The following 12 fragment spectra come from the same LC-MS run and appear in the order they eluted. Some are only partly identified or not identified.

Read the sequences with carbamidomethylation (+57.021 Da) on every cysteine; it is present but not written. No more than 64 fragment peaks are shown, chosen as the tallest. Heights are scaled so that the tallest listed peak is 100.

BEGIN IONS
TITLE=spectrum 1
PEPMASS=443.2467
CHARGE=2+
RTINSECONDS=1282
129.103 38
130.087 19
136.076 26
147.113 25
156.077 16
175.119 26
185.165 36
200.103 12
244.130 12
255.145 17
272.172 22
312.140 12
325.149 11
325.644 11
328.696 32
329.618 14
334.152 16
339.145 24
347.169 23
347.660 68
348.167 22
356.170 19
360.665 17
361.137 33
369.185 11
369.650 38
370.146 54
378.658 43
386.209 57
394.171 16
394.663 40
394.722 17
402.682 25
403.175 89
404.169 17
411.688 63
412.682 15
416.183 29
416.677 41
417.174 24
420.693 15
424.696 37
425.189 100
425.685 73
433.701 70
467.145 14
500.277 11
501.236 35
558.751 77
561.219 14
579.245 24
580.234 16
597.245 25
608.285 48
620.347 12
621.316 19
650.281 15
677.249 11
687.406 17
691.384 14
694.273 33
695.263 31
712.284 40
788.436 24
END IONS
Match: PPATMVAAK
ID confidence: more likely than not
Precursor neutral mass: 884.479 Da
Ion assignments: 129.10 y1-H2O | 130.09 y1-NH3 | 147.11 y1 | 386.21 y8-NH3²⁺ | 394.72 y8²⁺ | 620.35 y6 | 691.38 y7 | 788.44 y8

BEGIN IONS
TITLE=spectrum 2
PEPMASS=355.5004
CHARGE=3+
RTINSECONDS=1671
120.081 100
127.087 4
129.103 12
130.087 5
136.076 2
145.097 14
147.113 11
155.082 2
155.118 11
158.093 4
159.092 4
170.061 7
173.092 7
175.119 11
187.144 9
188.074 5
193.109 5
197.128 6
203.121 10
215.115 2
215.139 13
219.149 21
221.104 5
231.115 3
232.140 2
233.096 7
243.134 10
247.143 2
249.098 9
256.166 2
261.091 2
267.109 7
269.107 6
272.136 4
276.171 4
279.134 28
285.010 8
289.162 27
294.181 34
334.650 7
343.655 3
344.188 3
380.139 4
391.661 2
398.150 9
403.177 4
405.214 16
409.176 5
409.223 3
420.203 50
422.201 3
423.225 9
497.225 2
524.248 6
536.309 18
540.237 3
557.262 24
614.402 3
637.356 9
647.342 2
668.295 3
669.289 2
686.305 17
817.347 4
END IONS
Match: FVMEHMGGR picked at isotope +1
ID confidence: almost certain
Cleavages seen: 7 of 8 | Precursor neutral mass: 1063.479 Da (M+1 peak)
Ion assignments: 120.08 Imm-F | 158.09 y1-NH3 | 175.12 y1 | 203.12 internal-VM-CO | 215.12 y2-NH3 | 219.15 a2 | 231.12 internal-VM | 232.14 y2 | 233.10 internal-ME-CO | 247.14 b2 | 249.10 internal-EH-H2O | 261.09 internal-ME | 267.11 internal-EH | 269.11 internal-HM | 272.14 y3-NH3 | 279.13 y5²⁺ | 289.16 y3 | 334.65 y6-H2O²⁺ | 343.66 y6²⁺ | 380.14 internal-MEH-H2O | 398.15 internal-MEH | 403.18 y4-NH3 | 409.18 y7²⁺ | 420.20 y4 | 540.24 y5-NH3 | 557.26 y5 | 668.30 y6-H2O | 686.31 y6 | 817.35 y7

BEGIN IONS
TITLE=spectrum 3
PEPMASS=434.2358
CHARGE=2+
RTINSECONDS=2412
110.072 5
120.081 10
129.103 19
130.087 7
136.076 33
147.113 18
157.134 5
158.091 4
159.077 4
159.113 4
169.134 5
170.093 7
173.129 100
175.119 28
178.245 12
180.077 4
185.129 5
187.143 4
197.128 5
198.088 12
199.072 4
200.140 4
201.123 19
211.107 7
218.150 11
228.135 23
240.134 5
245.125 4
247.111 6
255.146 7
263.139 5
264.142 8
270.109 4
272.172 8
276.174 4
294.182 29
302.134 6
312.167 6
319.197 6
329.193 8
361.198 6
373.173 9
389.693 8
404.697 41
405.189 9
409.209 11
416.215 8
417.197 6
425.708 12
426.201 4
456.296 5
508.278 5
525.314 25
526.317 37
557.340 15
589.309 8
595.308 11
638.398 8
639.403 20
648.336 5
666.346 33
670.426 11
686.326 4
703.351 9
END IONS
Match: SLASVDFK picked at isotope +1
ID confidence: almost certain
Cleavages seen: 6 of 7 | Precursor neutral mass: 866.457 Da (M+1 peak)
Ion assignments: 120.08 Imm-F | 129.10 y1-H2O | 130.09 y1-NH3 | 147.11 y1 | 173.13 a2 | 201.12 b2 | 294.18 y2 | 302.13 internal-SVD | 373.17 internal-ASVD | 409.21 y3 | 508.28 y4 | 595.31 y5 | 648.34 y6-H2O | 666.35 y6

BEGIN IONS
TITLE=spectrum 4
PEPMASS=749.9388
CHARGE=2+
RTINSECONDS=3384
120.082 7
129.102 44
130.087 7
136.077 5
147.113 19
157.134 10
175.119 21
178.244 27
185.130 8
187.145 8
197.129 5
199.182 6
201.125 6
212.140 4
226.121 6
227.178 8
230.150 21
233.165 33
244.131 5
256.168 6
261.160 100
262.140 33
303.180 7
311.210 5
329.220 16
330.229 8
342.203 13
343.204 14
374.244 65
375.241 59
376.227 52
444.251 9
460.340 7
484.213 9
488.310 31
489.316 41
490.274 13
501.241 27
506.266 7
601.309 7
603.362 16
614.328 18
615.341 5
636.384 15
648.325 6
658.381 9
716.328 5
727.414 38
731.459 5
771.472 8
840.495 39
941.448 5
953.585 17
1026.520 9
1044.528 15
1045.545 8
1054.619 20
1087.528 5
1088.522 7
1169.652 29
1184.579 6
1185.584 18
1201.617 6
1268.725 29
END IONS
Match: TKVDTLIIIPNDR picked at isotope +1
ID confidence: almost certain
Cleavages seen: 9 of 12 | Precursor neutral mass: 1497.863 Da (M+1 peak)
Ion assignments: 175.12 y1 | 212.14 b2-H2O | 230.15 b2 | 311.21 b3-H2O | 329.22 b3 | 444.25 b4 | 484.21 y4-NH3 | 501.24 y4 | 614.33 y5 | 658.38 b6 | 727.41 y6 | 771.47 b7 | 840.50 y7 | 953.59 y8 | 1054.62 y9 | 1169.65 y10 | 1268.73 y11

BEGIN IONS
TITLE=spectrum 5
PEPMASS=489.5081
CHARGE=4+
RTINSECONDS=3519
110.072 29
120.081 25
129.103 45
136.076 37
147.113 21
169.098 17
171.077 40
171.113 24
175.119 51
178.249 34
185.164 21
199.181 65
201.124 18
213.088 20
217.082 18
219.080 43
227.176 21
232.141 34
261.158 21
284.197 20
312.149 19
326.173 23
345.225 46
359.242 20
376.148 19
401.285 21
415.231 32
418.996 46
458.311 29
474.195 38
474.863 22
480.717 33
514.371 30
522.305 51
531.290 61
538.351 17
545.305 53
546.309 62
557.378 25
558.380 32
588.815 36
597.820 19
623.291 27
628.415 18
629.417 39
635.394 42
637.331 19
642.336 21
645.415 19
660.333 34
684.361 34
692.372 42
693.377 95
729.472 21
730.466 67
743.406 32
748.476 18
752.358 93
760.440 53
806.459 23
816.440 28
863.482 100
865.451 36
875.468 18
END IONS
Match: KVVEIAHAMGASVEGELGR picked at isotope +2
ID confidence: highly likely
Cleavages seen: 6 of 18 | Precursor neutral mass: 1954.003 Da (M+2 peak)
Ion assignments: 110.07 Imm-H | 175.12 y1 | 232.14 y2 | 345.23 y3 | 531.29 y5 | 588.82 b12-H2O²⁺ | 597.82 b12²⁺ | 660.33 y6 | 760.44 b7-NH3

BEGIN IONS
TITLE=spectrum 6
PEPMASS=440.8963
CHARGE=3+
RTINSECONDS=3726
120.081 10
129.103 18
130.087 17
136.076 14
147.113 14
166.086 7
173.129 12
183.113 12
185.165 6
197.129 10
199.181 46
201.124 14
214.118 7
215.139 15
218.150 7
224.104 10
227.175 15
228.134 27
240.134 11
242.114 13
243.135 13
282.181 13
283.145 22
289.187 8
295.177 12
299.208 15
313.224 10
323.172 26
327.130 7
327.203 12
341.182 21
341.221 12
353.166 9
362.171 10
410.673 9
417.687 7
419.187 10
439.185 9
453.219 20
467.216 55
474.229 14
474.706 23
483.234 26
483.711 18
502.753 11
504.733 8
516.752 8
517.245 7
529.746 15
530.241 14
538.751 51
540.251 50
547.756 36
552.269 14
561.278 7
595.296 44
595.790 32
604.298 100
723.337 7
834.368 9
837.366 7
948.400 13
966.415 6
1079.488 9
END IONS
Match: LLEIEAPEVAAK, carrying a calcium ion in place of two protons (+37.947 Da) at an undetermined site
ID confidence: highly likely
Precursor neutral mass: 1319.667 Da
Ion assignments: 129.10 y1-H2O | 130.09 y1-NH3 | 147.11 y1 | 199.18 a2 | 201.12 y2-NH3 | 215.14 internal-LE-CO | 218.15 y2 | 227.18 b2 | 243.14 internal-LE | 289.19 y3 | 353.17 y7-H2O²⁺ | 362.17 y7²⁺ | 417.69 y8-H2O²⁺ | 474.23 y9-H2O²⁺ | 483.23 y9²⁺ | 538.75 y10-H2O²⁺ | 547.76 y10²⁺ | 595.30 y11-H2O²⁺ | 595.79 y11-NH3²⁺ | 604.30 y11²⁺ | 723.34 y7 | 834.37 y8-H2O

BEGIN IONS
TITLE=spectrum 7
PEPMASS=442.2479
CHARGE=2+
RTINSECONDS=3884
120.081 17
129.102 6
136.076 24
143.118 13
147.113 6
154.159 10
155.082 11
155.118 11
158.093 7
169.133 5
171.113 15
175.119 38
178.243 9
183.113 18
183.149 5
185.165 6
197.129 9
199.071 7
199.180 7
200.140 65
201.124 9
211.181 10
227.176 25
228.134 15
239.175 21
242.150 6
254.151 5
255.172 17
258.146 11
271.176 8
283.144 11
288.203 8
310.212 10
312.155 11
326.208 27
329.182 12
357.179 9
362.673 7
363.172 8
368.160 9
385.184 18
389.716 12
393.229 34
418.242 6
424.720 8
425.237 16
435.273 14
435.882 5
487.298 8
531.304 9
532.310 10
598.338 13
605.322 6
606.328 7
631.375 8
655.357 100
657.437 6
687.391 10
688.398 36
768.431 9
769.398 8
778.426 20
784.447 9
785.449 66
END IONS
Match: NLGYFLR picked at isotope +1
ID confidence: almost certain
Cleavages seen: 5 of 6 | Precursor neutral mass: 882.481 Da (M+1 peak)
Ion assignments: 120.08 Imm-F | 136.08 Imm-Y | 158.09 y1-NH3 | 175.12 y1 | 200.14 a2 | 228.13 b2 | 271.18 y2-NH3 | 288.20 y2 | 368.16 internal-GYF | 418.24 y3-NH3 | 435.27 y3 | 598.34 y4 | 655.36 y5

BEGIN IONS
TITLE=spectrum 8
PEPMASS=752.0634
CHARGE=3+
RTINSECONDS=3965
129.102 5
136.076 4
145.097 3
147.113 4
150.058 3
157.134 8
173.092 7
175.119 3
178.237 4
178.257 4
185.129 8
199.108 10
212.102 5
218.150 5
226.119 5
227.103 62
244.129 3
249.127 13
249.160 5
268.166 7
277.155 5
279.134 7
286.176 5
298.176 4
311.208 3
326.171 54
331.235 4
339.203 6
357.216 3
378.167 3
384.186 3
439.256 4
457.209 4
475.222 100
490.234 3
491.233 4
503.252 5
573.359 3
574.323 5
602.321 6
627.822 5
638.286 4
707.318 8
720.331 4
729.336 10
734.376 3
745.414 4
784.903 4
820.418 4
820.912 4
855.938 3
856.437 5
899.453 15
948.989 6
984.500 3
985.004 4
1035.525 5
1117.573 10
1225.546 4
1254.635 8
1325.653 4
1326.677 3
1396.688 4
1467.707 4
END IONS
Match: LATAVSAATAAAHGSEVGDIELAK picked at isotope +1
ID confidence: almost certain
Cleavages seen: 15 of 23 | Precursor neutral mass: 2253.168 Da (M+1 peak)
Ion assignments: 129.10 y1-H2O | 147.11 y1 | 157.13 a2 | 185.13 b2 | 218.15 y2 | 226.12 internal-ATA-H2O | 244.13 internal-ATA | 268.17 b3-H2O | 286.18 b3 | 331.24 y3 | 339.20 b4-H2O | 357.22 b4 | 573.36 y5 | 627.82 y12²⁺ | 734.38 y15²⁺ | 745.41 y7 | 784.90 y16²⁺ | 820.42 y17²⁺ | 855.94 y18²⁺ | 856.44 y18²⁺ iso1 | 899.45 y19²⁺ | 948.99 y20²⁺ | 984.50 y21²⁺ | 985.00 y21²⁺ iso1 | 1117.57 y11 | 1254.64 y12

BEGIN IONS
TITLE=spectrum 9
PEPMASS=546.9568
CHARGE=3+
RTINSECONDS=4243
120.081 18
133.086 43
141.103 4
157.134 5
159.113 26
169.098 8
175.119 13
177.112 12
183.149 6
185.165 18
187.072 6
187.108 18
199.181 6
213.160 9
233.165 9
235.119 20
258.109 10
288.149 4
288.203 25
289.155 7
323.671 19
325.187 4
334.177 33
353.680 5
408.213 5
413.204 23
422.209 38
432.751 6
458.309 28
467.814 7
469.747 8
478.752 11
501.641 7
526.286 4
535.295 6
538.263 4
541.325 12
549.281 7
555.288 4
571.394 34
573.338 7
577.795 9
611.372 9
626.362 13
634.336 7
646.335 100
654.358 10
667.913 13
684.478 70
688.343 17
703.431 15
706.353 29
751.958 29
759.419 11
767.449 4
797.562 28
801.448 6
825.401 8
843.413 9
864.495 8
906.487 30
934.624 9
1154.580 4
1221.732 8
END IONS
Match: ADAIISGDEHLIDLR picked at isotope +1
ID confidence: more likely than not
Precursor neutral mass: 1637.849 Da (M+1 peak)
Ion assignments: 175.12 y1 | 187.07 b2 | 258.11 b3 | 288.20 y2 | 577.80 y10²⁺ | 634.34 y11²⁺ | 1154.58 y10

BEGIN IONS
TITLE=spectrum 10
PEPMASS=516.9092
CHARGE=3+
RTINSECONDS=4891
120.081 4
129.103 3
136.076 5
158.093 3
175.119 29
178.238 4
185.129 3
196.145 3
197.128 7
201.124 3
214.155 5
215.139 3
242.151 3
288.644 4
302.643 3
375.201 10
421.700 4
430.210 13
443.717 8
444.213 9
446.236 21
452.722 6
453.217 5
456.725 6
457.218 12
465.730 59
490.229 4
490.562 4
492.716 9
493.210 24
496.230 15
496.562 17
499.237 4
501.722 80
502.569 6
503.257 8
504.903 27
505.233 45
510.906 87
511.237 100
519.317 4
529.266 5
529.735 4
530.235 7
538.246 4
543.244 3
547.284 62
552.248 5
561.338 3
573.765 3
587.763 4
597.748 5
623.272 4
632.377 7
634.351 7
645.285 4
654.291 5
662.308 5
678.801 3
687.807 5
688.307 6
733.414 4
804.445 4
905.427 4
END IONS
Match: none found
Precursor neutral mass: 1547.706 Da

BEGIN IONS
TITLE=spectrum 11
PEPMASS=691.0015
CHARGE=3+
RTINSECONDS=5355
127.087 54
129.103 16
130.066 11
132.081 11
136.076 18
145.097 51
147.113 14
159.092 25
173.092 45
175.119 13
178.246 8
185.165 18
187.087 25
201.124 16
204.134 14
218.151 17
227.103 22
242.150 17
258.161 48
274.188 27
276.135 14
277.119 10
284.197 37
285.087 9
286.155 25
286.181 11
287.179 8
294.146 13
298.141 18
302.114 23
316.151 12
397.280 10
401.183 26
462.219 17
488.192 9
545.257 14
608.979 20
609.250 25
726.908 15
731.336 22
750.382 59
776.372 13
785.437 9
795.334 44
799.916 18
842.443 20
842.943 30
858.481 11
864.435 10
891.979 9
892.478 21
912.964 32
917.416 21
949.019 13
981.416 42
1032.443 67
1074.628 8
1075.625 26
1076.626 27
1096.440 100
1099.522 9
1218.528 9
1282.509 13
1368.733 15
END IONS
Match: MDPEVPLVVPEVNPQDVR with a calcium ion in place of two protons (+37.947 Da) (unlocalised)
ID confidence: about even
Precursor neutral mass: 2069.983 Da
Ion assignments: 175.12 y1 | 274.19 y2 | 608.98 y16³⁺ | 750.38 y13²⁺ | 799.92 y14²⁺ | 864.44 y15²⁺ | 912.96 y16²⁺

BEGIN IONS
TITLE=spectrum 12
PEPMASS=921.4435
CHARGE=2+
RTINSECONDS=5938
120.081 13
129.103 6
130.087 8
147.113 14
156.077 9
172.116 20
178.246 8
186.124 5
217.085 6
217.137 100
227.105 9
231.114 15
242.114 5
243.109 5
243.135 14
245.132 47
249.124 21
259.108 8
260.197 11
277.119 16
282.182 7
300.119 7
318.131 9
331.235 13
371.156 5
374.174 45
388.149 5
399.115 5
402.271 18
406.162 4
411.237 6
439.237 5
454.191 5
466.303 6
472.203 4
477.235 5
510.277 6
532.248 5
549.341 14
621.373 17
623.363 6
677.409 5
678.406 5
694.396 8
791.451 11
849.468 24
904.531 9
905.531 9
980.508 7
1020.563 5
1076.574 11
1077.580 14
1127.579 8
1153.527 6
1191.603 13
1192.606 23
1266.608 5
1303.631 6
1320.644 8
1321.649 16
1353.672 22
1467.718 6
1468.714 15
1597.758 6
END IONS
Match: MLEFEDGDLNQFAAIK picked at isotope +1
ID confidence: almost certain
Cleavages seen: 12 of 15 | Precursor neutral mass: 1840.872 Da (M+1 peak)
Ion assignments: 120.08 Imm-F | 129.10 y1-H2O | 130.09 y1-NH3 | 147.11 y1 | 217.14 a2 | 243.11 internal-NQ | 243.14 internal-LE | 245.13 b2 | 249.12 internal-EF-CO | 259.11 internal-EF-H2O | 260.20 y2 | 277.12 internal-EF | 331.24 y3 | 374.17 b3 | 388.15 internal-EFE-H2O | 402.27 y4 | 406.16 internal-EFE | 510.28 y9²⁺ | 549.34 y5 | 904.53 y8 | 905.53 y8 iso1 | 1076.57 y10 | 1077.58 y10 iso1 | 1191.60 y11 | 1192.61 y11 iso1 | 1320.64 y12 | 1321.65 y12 iso1 | 1467.72 y13 | 1468.71 y13 iso1

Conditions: Source organism: Moorella thermoacetica ATCC 39073. Experimental condition: strain: ATCC 39073. The proteins had been digested by trypsin. Instrument = Orbitrap Fusion Lumos; fragmentation = HCD.